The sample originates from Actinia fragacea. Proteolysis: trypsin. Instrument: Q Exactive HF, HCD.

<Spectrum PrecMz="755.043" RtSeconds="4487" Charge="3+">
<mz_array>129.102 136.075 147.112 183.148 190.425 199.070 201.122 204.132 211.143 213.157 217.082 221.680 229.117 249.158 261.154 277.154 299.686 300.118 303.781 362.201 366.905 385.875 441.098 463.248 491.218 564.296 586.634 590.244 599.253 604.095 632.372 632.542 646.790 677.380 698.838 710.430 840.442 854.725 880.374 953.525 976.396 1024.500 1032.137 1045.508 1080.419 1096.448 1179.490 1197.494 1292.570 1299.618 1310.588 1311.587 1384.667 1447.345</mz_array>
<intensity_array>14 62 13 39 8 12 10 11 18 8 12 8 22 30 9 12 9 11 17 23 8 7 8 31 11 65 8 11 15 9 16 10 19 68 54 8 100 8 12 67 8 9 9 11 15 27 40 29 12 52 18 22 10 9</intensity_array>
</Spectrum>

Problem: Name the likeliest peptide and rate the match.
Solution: VPGDFNSYTDTIIYITTTGGK
Assignment confidence: firm, 98%

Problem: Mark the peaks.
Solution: y1-H2O (129.10), imm. Y (136.08), y1 (147.11), int(TD-H2O) (199.07), y2 (204.13), int(TD) (217.08), int(IY-CO) (249.16), y3 (261.15), int(IY) (277.15), y4 (362.20), y5 (463.25), y6 (564.30), y7 (677.38), y8 (840.44), b8 (880.37), y9 (953.53), b10 (1096.45), b11-H2O (1179.49), b11 (1197.49), b12-H2O (1292.57), b12 (1310.59), b12 isotope (1311.59)

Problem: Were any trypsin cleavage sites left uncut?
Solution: No missed sites.

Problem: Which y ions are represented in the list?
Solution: y1, y2, y3, y4, y5, y6, y7, y8 and y9.

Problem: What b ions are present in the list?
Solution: b8, b10, b11 and b12.

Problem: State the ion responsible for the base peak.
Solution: It is y8 at m/z 840.442: the last 8 residues (YITTTGGK), charge 1+.